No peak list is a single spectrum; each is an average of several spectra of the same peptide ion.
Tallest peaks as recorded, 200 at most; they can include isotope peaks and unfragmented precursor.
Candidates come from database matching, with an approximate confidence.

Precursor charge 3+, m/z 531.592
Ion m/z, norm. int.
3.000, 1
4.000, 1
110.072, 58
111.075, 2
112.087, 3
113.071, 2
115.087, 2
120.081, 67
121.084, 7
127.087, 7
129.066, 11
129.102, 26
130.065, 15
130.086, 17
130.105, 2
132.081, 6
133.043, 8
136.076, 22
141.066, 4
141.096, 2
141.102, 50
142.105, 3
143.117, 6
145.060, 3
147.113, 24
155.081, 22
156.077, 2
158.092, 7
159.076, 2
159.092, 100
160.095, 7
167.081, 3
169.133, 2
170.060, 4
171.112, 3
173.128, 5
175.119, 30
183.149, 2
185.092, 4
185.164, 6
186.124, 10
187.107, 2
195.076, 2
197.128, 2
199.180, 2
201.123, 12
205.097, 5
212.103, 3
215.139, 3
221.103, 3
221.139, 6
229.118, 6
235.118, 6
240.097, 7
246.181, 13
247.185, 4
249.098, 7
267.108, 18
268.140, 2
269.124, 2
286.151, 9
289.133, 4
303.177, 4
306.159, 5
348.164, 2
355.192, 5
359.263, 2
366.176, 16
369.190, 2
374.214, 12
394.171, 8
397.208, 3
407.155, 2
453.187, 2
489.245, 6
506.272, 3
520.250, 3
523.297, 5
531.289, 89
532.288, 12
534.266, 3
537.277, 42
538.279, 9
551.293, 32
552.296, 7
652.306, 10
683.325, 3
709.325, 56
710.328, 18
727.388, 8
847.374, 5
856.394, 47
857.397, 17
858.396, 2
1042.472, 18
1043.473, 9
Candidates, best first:
  K(+57.02)VEHWFGDYAQR (tentative)
  KVEH(+57.02)WFGDYAQR (doubtful)
  (+57.02)-KVEHWFGDYAQR (doubtful)
  KVE(+57.02)HWFGDYAQR (doubtful)
Protein match: T-protein (tyrA, P07023)
Residues: 345-356
Matched peaks for the leading candidate: 175.119 y1 | 303.177 y2 | 374.214 y3 | 537.277 y4 | 652.306 y5 | 709.325 y6 | 856.394 y7 | 1042.472 y8 | 551.293 b4 | 369.190 b5^2+ | 158.092 y1-NH3 | 286.151 y2-NH3 | 520.250 y4-NH3 | 397.208 b3-NH3 | 534.266 b4-NH3 | 523.297 a4 | 201.123 internal-VE-CO | 205.097 internal-FG | 229.118 internal-VE | 249.098 internal-EH-H2O | 267.108 internal-EH | 348.164 internal-VEH-H2O | 366.176 internal-VEH | 407.155 internal-GDYA | 453.187 internal-EHW | 110.072 imm H | 112.087 imm R-NH3 | 120.081 imm F | 136.076 imm Y | 159.092 imm W | 111.075 imm H isotope | 121.084 imm F isotope | 160.095 imm W isotope | 538.279 y4 isotope | 552.296 b4 isotope | 710.328 y6 isotope | 857.397 y7 isotope | 858.396 y7 2nd isotope | 1043.473 y8 isotope

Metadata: Organism(s): Escherichia coli. Fragmentation type: HCD.